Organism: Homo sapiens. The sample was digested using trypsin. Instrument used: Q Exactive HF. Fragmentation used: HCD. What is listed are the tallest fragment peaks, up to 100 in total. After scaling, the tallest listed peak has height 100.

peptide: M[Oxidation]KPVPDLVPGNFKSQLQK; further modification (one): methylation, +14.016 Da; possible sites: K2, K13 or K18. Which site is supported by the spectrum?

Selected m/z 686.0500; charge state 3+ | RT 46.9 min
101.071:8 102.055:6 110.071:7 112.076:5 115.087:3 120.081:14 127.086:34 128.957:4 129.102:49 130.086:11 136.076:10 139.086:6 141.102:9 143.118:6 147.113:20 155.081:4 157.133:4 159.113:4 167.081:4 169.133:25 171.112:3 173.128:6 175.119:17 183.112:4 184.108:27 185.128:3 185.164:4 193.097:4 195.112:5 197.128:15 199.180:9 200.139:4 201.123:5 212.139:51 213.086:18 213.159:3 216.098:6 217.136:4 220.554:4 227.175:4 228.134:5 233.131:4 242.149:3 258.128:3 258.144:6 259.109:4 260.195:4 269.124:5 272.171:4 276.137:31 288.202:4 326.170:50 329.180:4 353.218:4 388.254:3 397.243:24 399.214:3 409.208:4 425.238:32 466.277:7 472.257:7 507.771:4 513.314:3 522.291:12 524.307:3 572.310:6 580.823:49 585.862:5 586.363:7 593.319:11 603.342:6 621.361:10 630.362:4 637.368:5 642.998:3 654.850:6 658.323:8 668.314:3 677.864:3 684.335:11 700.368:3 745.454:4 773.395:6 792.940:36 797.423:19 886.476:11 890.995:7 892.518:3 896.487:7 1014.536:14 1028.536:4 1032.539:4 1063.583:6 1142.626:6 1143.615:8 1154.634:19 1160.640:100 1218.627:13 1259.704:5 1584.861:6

y1 at 147.113, y3 at 388.254 and y5 at 603.342: consistent with K13, not with K18. Ion(s) y10 2+ at 580.823, y14 2+ at 792.940 and y10 at 1160.640: match for K13, no match for K2. The modification lies on K13, hence M[Oxidation]KPVPDLVPGNFK[Methyl]SQLQK.

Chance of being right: 90%
Ion assignments: 147.11 y1, 388.25 y3, 603.34 y5, 745.45 y6, 892.52 y7, 1063.58 y9, 1160.64 y10, 580.82 y10 2+, 1259.70 y11, 630.36 y11 2+, 1584.86 y14, 792.94 y14 2+, 891.00 y16 2+, 276.14 b2, 472.26 b4, 684.34 b6, 797.42 b7, 399.21 b7 2+, 896.49 b8, 129.10 y1-H2O, 130.09 y1-NH3, 258.14 y2-NH3, 1142.63 y10-H2O, 1143.62 y10-NH3, 572.31 y10-NH3 2+, 212.14 b2-CH4SO, 258.13 b2-H2O, 259.11 b2-NH3, 1032.54 b10-H2O, 269.12 internal PGN, 326.17 internal PDL, 329.18 internal SQL, 409.21 internal PVPD, 425.24 internal VPDL, 522.29 internal PVPDL, 621.36 internal PVPDLV, 101.07 imm. Q, 120.08 imm. F